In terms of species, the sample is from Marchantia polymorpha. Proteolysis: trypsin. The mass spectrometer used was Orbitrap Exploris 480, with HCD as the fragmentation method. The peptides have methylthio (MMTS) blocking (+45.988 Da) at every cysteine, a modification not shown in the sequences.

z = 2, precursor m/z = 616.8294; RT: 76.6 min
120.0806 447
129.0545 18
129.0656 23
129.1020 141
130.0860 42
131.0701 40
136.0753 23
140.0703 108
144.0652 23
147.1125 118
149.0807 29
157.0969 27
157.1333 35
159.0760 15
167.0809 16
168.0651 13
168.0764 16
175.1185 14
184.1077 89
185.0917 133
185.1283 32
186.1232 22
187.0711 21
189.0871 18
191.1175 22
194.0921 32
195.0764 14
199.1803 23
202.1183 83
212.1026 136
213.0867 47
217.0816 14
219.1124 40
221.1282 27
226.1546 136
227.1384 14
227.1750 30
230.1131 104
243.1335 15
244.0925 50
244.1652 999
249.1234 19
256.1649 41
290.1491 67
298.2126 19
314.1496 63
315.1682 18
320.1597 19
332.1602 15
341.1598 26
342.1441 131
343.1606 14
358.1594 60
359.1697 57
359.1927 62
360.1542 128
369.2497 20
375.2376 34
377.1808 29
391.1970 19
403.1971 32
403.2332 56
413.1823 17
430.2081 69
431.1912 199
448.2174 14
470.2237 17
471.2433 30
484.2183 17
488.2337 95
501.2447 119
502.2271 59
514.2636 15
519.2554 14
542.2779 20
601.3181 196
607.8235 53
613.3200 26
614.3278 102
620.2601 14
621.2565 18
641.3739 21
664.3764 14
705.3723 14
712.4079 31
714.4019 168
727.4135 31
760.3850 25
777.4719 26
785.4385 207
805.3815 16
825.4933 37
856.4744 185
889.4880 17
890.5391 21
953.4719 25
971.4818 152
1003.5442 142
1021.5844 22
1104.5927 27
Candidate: QTFAAIIEDPK
Estimated confidence: almost certain, 99%
Alternative assignments: -
Modifications: none
Molecular formula: C56H89N13O18
Precursor mass error: -0.5 ppm
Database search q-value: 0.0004
Observed mass: 1231.644 Da
Ions assigned: 120.0806: imm F, 129.1020: y1-H2O, 130.0860: y1-NH3, 147.1125: y1, 157.1333: internal-AI-CO, 185.1283: internal-AI, 191.1175: internal-FA-CO, 199.1803: internal-II-CO, 202.1183: a2, 212.1026: b2-H2O, 213.0867: b2-NH3, 219.1124: internal-FA, 221.1282: internal-TF-CO, 226.1546: y2-H2O, 227.1384: y2-NH3, 227.1750: internal-II, 230.1131: b2, 243.1335: internal-IE, 244.1652: y2, 249.1234: internal-TF, 256.1649: internal-AAI, 290.1491: internal-FAA, 298.2126: internal-AII, 320.1597: internal-TFA, 358.1594: internal-IED, 359.1697: b3-H2O, 359.1927: y3, 360.1542: b3-NH3, 369.2497: internal-AAII, 377.1808: b3, 391.1970: internal-TFAA, 403.2332: internal-FAAI, 430.2081: b4-H2O, 431.1912: b4-NH3, 448.2174: b4, 470.2237: y4-H2O, 471.2433: internal-IIED, 488.2337: y4, 501.2447: b5-H2O, 502.2271: b5-NH3, 519.2554: b5, 601.3181: y5, 607.8235: precursor-H2O(2+), 614.3278: b6-H2O, 714.4019: y6, 727.4135: b7-H2O, 785.4385: y7, 856.4744: y8, 971.4818: b9-H2O, 1003.5442: y9, 1104.5927: y10